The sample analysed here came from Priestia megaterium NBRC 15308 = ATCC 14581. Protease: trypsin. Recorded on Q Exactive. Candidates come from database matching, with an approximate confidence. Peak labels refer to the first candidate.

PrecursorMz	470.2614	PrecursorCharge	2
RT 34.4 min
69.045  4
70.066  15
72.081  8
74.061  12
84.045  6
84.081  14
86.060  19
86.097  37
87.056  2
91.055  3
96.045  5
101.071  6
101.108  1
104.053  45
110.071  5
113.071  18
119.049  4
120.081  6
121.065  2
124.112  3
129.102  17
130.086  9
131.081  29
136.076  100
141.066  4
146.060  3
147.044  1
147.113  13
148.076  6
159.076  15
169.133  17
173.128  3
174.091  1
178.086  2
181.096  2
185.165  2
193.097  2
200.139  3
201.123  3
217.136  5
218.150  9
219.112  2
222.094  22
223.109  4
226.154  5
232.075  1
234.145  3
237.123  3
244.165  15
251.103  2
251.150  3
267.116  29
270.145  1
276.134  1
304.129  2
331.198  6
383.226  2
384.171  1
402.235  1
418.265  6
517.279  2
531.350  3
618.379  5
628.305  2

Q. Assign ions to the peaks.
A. 74.06 (immonium T) | 84.08 (immonium K-NH3) | 86.10 (immonium L/I) | 101.11 (immonium K) | 129.10 (y1-H2O) | 130.09 (y1-NH3) | 131.08 (a2) | 136.08 (immonium Y) | 141.07 (b2-H2O) | 147.11 (y1) | 159.08 (b2) | 200.14 (y2-H2O) | 201.12 (y2-NH3) | 218.15 (y2) | 223.11 (internal-YS-CO) | 251.10 (internal-YS) | 304.13 (b3-H2O) | 418.27 (y4) | 531.35 (y5) | 618.38 (y6)

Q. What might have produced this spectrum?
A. GTYSISIAK
Est. probability: 99%

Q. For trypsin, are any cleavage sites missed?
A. It has none.

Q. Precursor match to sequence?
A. Theoretical m/z = 470.2609, thus error = +1.0 ppm.

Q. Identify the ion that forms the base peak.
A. The ion immonium Y gives the peak at m/z 136.076; it corresponds to the immonium ion of tyrosine.